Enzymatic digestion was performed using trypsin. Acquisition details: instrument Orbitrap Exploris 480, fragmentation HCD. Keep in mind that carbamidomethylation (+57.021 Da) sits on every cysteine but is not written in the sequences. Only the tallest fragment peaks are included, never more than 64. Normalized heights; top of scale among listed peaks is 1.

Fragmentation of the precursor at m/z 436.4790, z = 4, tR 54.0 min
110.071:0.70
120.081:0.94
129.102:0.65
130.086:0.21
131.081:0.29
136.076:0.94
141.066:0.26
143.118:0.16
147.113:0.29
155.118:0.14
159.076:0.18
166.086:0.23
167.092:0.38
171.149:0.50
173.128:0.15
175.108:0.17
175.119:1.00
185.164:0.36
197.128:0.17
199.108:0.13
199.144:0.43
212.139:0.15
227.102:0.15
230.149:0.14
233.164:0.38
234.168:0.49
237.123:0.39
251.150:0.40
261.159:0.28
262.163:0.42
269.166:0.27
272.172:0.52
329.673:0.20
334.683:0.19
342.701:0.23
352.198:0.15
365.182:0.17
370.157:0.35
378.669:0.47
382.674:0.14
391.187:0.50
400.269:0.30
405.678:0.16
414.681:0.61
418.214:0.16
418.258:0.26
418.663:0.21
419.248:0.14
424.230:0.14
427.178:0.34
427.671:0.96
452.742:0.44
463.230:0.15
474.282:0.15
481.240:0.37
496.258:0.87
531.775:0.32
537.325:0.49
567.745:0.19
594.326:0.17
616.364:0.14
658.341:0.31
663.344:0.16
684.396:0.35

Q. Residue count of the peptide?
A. The peptide has 15 residues.

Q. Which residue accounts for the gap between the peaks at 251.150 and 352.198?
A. The observed gap, 101.048, agrees with the residue mass of threonine (T), 101.048.

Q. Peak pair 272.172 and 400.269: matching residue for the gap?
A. The spacing comes out at 128.097. That corresponds to lysine (K), residue mass 128.095.

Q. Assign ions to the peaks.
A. 175.119 is y(1) +R, 272.172 is y(2) +P, 400.269 is y(3) +K, 537.325 is y(4) +H, 269.166 is y(4) 2+, 684.396 is y(5) +F, 342.701 is y(5) 2+, 424.230 is y(6) 2+ +Y, 452.742 is y(7) 2+ +G, 496.258 is y(8) 2+ +S, 531.775 is y(9) 2+ +A, 251.150 is b(2) +LH, 352.198 is b(3) +T, 481.240 is b(4) +E, 594.326 is b(5) +L, 463.230 is b(4)-H2O, 663.344 is b(6)-H2O, 131.081 is int. SA-CO, 141.066 is int. SA-H2O, 159.076 is int. SA, 110.071 is imm H, 120.081 is imm F, 136.076 is imm Y

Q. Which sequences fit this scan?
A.
* LHTELSASGYFHKPR: 99%

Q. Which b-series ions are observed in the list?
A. b2, b3, b4 and b5.